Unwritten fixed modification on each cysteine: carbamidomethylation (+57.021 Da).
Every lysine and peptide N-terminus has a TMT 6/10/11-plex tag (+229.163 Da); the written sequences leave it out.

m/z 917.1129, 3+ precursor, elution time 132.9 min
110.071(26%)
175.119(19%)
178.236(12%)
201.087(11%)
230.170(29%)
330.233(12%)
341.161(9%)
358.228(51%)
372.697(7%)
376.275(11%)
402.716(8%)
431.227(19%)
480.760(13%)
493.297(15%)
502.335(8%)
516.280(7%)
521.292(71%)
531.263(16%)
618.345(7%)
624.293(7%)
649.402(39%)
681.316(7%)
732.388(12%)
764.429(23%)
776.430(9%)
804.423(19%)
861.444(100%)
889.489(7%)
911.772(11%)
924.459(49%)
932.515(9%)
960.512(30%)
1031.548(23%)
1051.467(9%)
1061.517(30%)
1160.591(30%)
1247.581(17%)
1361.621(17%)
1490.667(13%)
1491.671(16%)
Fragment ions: 175.119 (y1+), 502.335 (y4+), 649.402 (y5+), 764.429 (y6+), 924.459 (y7+), 1061.517 (y8+), 531.263 (y8++), 1247.581 (y10+), 624.293 (y10++), 1361.621 (y11+), 681.316 (y11++), 1490.667 (y12+), 358.228 (b1+), 521.292 (b2+), 618.345 (b3+), 804.423 (b4+), 861.444 (b5+), 960.512 (b6+), 1031.548 (b7+), 1160.591 (b8+), 330.233 (a1+), 493.297 (a2+), 776.430 (a4+), 932.515 (a6+), 201.087 (int(AE)), 341.161 (int(PWG)), 110.071 (imm H), 230.170 (whole tag), 1491.671 (y12+ isotope)
Proposed peptide: QYPWGVAEVENGEHCDFTILR
Est. probability: 0.99
PTMs: only the fixed ones
Molecular formula: C120[13C]4H182N31[15N]O37S
Mass error: -0.0 ppm
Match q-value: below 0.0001
Precursor neutral mass: 2748.317 Da

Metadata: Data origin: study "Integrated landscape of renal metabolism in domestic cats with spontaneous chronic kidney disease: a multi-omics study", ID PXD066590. Sample: Felis catus. The sample: material: kidney cortex. Protein digestion was performed with trypsin. The mass spectrometer used for acquisition was Orbitrap Fusion Lumos.